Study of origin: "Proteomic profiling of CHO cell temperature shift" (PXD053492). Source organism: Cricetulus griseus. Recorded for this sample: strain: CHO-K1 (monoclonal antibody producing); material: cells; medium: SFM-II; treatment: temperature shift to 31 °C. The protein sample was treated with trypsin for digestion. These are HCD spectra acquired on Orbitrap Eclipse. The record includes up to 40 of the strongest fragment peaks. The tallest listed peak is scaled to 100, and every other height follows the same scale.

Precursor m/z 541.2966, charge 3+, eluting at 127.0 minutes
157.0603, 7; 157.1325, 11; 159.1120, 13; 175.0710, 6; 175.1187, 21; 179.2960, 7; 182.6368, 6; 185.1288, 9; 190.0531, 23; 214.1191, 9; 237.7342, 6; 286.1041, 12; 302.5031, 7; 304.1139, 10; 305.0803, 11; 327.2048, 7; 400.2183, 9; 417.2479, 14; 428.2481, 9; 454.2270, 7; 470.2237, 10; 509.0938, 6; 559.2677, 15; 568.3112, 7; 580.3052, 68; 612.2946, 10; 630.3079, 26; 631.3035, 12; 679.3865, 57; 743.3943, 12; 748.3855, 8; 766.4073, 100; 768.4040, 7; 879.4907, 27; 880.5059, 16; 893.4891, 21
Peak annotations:
157.0603  b_2-H2O
157.1325  LA-CO internal
175.0710  b_2
175.1187  y_1
185.1288  LA internal
214.1191  AAA internal
286.1041  b_3-H2O
304.1139  b_3
327.2048  LAAA internal
400.2183  y_3-NH3
417.2479  y_3
470.2237  b_5-H2O
559.2677  b_6
580.3052  y_4
612.2946  b_7-H2O
630.3079  b_7
743.3943  b_8
766.4073  y_6
879.4907  y_7
Best candidate: SSELAAALLSVYLER [0.99]
Formula: C72H120N18O24
Monoisotopic mass: 1620.8723 Da
Mass error: -2.7 ppm
Bond coverage: 9 of 14
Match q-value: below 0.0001
Source protein: Extended synaptotagmin-1 (Esyt1, A0A8C2MCB3)
Residues: 780-794
Species: Cricetulus griseus
Observed mass: 1620.868 Da
Order taken from the database: L4-A6, S10-V11, L13-E14